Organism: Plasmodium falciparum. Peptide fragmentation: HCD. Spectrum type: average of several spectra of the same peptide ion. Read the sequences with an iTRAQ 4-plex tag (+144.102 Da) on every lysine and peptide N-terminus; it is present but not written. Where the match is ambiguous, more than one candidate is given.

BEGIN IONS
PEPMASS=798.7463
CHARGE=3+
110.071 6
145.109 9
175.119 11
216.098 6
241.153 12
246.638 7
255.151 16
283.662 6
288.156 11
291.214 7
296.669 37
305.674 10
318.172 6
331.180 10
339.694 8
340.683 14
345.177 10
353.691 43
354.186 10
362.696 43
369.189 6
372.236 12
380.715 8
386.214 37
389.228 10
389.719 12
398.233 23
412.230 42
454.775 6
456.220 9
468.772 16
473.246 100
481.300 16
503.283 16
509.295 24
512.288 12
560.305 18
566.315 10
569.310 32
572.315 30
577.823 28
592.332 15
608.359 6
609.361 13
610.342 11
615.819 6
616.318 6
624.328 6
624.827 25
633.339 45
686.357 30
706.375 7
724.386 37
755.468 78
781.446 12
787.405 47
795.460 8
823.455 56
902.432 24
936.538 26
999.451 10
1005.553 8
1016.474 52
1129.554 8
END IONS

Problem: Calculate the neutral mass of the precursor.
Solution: Taking the proton mass 1.00728 off the m/z and then multiplying by 3 gives 2393.217 Da.

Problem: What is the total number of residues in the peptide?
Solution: 20 residues.

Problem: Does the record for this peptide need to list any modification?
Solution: Modifications to report: none.

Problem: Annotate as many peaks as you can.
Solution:
175.119,y1
386.214,y3
473.246,y4
572.315,y5
686.357,y6
787.405,y7
902.432,y8
1016.474,y9
1129.554,y10
372.236,b2
509.295,b3
255.151,b3^2+
610.342,b4
305.674,b4^2+
724.386,b5
362.696,b5^2+
823.455,b6
412.230,b6^2+
936.538,b7
468.772,b7^2+
512.288,b8^2+
569.310,b9^2+
633.339,b10^2+
369.189,y3-NH3
456.220,y4-NH3
999.451,y9-NH3
246.638,b3-NH3^2+
592.332,b4-H2O
296.669,b4-H2O^2+
706.375,b5-H2O
353.691,b5-H2O^2+
354.186,b5-NH3^2+
1005.553,b8-H2O
503.283,b8-H2O^2+
560.305,b9-H2O^2+
624.328,b10-H2O^2+
624.827,b10-NH3^2+
481.300,a3
795.460,a6
216.098,int TN
110.071,imm H
145.109,whole tag

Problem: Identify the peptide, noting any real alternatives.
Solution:
  INHTNVLSNQINDTNVSPNR | 99%

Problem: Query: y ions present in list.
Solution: y1, y3, y4, y5, y6, y7, y8, y9 and y10.

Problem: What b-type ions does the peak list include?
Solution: b2, b3, b4, b5, b6, b7, b8, b9 and b10.